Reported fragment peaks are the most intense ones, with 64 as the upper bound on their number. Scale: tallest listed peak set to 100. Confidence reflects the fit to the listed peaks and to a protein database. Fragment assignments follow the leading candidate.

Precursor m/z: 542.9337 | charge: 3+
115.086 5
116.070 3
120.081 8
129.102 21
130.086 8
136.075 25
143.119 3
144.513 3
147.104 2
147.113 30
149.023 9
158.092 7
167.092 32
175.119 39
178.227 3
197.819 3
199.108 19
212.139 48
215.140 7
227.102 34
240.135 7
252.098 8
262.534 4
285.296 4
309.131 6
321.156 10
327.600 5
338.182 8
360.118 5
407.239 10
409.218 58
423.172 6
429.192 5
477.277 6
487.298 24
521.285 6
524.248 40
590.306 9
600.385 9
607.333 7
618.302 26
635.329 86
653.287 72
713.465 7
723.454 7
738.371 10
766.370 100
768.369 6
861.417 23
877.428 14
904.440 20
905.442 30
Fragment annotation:
175.12: y1+
338.18: y2+
409.22: y3+
524.25: y4+
653.29: y5+
766.37: y6+
407.24: b3+
521.29: b4+
635.33: b5+
861.42: b7+
158.09: y1-NH3+
321.16: y2-NH3+
618.30: b5-NH3+
129.10: a1+
607.33: a5+
199.11: internal-PE-CO
227.10: internal-PE
136.08: Imm-Y
Best candidate: [Carbamidomethyl]-VLHNNPELEDAYR
Probability correct: 50%
Other candidates: VLH[Carbamidomethyl]NNPELEDAYR 25%
The site of the modification is ambiguous.

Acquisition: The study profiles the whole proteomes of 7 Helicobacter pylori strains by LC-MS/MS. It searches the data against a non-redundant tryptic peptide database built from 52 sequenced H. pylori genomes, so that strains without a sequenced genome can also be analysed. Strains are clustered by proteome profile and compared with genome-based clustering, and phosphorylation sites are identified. The sample: organism: Helicobacter pylori. The peptides result from digestion with trypsin.